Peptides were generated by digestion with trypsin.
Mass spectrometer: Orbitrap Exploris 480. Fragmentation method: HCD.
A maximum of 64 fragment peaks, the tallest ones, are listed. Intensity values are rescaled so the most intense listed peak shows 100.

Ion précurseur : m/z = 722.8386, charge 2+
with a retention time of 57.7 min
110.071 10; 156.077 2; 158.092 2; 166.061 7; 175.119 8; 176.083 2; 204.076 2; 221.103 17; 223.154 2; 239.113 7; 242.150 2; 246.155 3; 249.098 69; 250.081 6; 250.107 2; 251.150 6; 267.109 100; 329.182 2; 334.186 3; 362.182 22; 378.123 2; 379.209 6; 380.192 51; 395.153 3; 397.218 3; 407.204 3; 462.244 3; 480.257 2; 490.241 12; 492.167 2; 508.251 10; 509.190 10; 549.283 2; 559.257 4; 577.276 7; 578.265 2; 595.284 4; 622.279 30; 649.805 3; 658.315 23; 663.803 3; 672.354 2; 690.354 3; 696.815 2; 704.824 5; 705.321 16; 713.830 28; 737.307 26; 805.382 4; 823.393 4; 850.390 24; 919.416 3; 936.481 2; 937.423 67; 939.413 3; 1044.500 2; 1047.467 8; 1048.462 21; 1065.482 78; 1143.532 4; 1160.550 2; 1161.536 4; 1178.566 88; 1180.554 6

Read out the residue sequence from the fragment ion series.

Neutral mass 1443.663 Da (precursor m/z 722.8386, 2+).

Series: y; read from: C-terminus; start: water plus a proton (19.018):
y1 175.119: +156.101 = R
y2 246.155: +71.036 = A
y3 395.153: +148.998 = C(+45.99)
y4 509.190: +114.037 = N
y5 622.279: +113.089 = L/I
y6 737.307: +115.028 = D
y7 850.390: +113.083 = L/I
y8 937.423: +87.033 = S
y9 1065.482: +128.059 = Q
y10 1178.566: +113.084 = L/I
From the last y ion to the whole peptide (MH+): 266.10 = tentatively E + H, order unknown

b series, read from the N-terminus, starting from a proton (1.007):
b2 267.109: +266.102 = tentatively E + H, order unknown
b3 380.192: +113.083 = L/I
b4 508.251: +128.059 = Q
b5 595.284: +87.033 = S
b7 823.393: +228.109 = tentatively D + L/I, or E + V, or M + P, order unknown
b8 936.481: +113.088 = L/I

Result: <266.102>LQSLDLNC[Methylthio]AR, incomplete where a mass is shown. L stands for leucine or isoleucine, which have the same mass.

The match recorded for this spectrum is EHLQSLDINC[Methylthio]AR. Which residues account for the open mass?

EH accounts for the 266.102 gap (calc. 266.102).
Whole peptide: calculated 1443.660 Da, measured 1443.663.

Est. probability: 0.99
Annotation:
ion	m/z
imm H	110.071
y1-NH3	158.092
y1	175.119
internal HL-CO	223.154
a2	239.113
internal LQ	242.150
y2	246.155
b2-H2O	249.098
internal HL	251.150
b2	267.109
internal LQS	329.182
b3-H2O	362.182
y3-NH3	378.123
internal HLQ	379.209
b3	380.192
y3	395.153
a4	480.257
b4-H2O	490.241
y4-NH3	492.167
b4	508.251
y4	509.190
b5-H2O	577.276
b5	595.284
y5	622.279
y11-NH3^2+	649.805
y11^2+	658.315
b6-H2O	690.354
p-H2O^2+	713.830
y6	737.307
b7-H2O	805.382
b7	823.393
y7	850.390
y8-H2O	919.416
b8	936.481
y8	937.423
y9-H2O	1047.467
y9-NH3	1048.462
y9	1065.482
y10-H2O	1160.550
y10-NH3	1161.536
y10	1178.566